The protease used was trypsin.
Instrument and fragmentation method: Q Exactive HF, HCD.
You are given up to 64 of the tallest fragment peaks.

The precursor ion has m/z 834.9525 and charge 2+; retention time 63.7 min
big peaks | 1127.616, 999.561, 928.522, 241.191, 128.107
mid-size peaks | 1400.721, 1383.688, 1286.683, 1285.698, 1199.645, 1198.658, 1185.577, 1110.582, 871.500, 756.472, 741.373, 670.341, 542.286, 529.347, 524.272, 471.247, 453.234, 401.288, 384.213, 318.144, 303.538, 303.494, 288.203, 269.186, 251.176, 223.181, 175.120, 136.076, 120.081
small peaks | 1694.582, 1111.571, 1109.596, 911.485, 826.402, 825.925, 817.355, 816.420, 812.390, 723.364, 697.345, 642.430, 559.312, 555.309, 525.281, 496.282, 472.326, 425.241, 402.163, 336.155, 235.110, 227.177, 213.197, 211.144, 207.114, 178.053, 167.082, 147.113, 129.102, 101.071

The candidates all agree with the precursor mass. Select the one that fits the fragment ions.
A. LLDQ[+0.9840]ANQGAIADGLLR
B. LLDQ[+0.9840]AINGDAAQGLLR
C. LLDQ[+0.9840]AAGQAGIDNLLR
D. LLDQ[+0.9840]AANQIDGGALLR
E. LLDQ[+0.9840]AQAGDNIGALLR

E, peptide LLDQ[+0.9840]AQAGDNIGALLR. b and y ions matched to peaks: 8 for A, 8 for B, 11 for C, 10 for D and 17 for E.

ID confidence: firm
Ion assignments: 928.52 [y9] | 999.56 [y10] | 1127.62 [y11] | 524.27 [b5-H2O] | 529.35 [y5] | 453.23 [b4-H2O] | 175.12 [y1] | 471.25 [b4] | 756.47 [y7] | 1198.66 [y12] | 741.37 [b7] | 288.20 [y2] | 1110.58 [y11-NH3] | 871.50 [y8] | 670.34 [b6] | 401.29 [y3] | 542.29 [b5] | 472.33 [y4] | 642.43 [y6] | 101.07 [Imm-Q] | 227.18 [b2] | 555.31 [y11-H2O++] | 723.36 [b7-H2O]